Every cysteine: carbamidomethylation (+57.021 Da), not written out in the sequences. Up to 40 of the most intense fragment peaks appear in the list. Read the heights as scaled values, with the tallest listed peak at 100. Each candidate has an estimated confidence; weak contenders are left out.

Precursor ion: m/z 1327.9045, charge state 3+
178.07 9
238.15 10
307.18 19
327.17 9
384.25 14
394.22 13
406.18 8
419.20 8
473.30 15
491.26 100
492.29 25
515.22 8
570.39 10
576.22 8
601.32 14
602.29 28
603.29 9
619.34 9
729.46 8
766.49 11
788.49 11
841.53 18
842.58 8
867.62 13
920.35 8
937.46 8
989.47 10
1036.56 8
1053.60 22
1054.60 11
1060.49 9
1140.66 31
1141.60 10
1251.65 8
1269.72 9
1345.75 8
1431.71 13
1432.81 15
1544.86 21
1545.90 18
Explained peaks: none made
Peptide matches: unassigned

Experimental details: Protein digestion was performed with trypsin. Peptides were fragmented with HCD. Expect fragment mass errors of up to 0.5 m/z.